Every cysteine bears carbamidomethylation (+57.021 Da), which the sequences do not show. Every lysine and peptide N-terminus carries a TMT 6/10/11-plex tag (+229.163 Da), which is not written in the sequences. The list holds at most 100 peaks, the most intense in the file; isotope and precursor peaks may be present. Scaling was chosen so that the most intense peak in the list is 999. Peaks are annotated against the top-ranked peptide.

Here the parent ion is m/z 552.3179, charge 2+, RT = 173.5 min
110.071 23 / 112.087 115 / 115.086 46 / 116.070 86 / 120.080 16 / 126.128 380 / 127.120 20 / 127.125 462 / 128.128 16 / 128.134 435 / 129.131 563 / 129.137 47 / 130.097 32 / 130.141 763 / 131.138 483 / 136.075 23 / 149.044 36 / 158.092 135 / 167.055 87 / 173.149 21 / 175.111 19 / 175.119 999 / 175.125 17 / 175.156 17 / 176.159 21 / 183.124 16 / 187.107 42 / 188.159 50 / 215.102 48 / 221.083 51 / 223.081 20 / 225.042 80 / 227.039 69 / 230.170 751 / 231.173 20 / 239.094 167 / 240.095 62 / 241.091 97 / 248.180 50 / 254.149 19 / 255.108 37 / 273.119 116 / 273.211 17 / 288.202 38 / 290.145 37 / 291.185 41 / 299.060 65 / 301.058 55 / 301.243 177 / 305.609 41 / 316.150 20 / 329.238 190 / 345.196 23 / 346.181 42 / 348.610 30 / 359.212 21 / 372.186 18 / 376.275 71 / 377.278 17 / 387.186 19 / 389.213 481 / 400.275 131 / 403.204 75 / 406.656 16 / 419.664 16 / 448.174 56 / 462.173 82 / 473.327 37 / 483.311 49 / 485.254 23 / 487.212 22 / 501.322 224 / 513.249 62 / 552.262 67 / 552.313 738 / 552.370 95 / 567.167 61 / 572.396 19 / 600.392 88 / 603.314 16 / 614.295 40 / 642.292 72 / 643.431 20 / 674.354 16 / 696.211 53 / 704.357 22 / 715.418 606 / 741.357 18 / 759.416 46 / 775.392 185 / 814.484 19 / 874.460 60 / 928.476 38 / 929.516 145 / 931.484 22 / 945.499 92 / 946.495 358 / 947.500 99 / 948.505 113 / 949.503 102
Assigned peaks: R-NH3 immonium at 112.087; reporter ion at 126.128; reporter ion at 127.120; reporter ion at 127.125; reporter ion at 128.128; reporter ion at 128.134; reporter ion at 129.131; reporter ion at 129.137; reporter ion at 130.141; reporter ion at 131.138; y1-NH3 at 158.092; y1 at 175.119; internal VD-CO at 187.107; internal VD at 215.102; cleaved tag at 230.170; cleaved tag 13C at 231.173; y2-NH3 at 273.119; y2 at 290.145; a1 at 301.243; internal TVD at 316.150; b1 at 329.238; y3-NH3 at 372.186; internal ATVD at 387.186; y3 at 389.213; b2 at 400.275; a3 at 473.327; b3-H2O at 483.311; y4-NH3 at 487.212; b3 at 501.322; prec^2 at 552.313; a4 at 572.396; b4 at 600.392; y5 at 603.314; y6 at 704.357; b5 at 715.418; y7 at 775.392; b6 at 814.484; b7 at 929.516
Peptide call: VATVDVDR (confident)
Modified residues: only the fixed ones | Theoretical neutral mass: 1102.6185 Da | Mass error: +2.5 ppm | Explained intensity: 72% | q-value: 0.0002 | Neutral mass: 1102.621 Da

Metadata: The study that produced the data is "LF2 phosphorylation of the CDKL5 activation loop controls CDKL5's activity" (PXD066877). Derived from Chlamydomonas reinhardtii. Recorded for this sample: method: TMT 6-plex, Q Exactive Plus. Enzyme: trypsin. The fragmentation method was HCD.